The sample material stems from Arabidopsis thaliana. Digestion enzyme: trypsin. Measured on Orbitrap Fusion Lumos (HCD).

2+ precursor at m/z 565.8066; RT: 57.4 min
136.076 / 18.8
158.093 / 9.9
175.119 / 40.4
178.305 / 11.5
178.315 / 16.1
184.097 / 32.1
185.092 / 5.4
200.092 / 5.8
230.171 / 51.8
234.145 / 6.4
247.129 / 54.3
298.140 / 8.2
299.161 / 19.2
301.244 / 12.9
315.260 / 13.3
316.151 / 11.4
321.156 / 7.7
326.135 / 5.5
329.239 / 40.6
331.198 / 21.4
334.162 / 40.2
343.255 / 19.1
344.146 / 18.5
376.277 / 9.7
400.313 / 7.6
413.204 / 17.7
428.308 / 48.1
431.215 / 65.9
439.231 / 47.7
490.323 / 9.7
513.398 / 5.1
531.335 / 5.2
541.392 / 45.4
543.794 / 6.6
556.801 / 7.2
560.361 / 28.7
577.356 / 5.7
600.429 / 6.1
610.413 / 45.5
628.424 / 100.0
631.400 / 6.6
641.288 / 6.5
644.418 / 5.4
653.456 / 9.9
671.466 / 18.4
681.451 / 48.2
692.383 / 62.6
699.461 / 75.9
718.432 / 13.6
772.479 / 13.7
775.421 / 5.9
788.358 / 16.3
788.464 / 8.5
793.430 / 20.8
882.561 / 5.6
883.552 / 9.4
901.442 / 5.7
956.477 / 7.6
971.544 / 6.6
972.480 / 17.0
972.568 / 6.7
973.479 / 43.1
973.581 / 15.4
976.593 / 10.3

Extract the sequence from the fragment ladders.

Converting the precursor at m/z 565.8066 (2+) to neutral mass gives 1129.599 Da.

y series, read from the C-terminus, starting from water plus a proton (19.018):
y1 175.119: +156.101 = R
y3 439.231: +264.112 = perhaps T + Y (order unknown)
y5 641.288: +202.057 = perhaps D + S (order unknown)
y6 788.358: +147.070 = F
Final y -> MH+: 342.25 = L/I with the terminal +229.16

Beginning at a proton (1.007), read the b ions from the N-terminus:
b1 343.255: +342.248 = L/I with the terminal +229.16
b2 490.323: +147.068 = F
b3 577.356: +87.033 = S
b4 692.383: +115.027 = D
b5 793.430: +101.047 = T
Going from the last b ion to the whole peptide (MH+ minus water): 319.17 = perhaps R + Y (order unknown)

Joining the ladders at b 793.430 and y 175.119: 163.06 = Y

The spectrum matches [TMT6plex]-LFSDTYR, whose calculated mass is 1129.597 Da. Note that the steps do not separate L from I.

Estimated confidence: high
Ions assigned: y1 175.12; y3 439.23; y5 641.29; y6 788.36; b1 343.26; b2 490.32; b3 577.36; b4 692.38; b5 793.43; y1-NH3 158.09; y2-NH3 321.16; b5-H2O 775.42; a1 315.26; prec-H2O++ 556.80; immonium Y 136.08; tag ion 230.17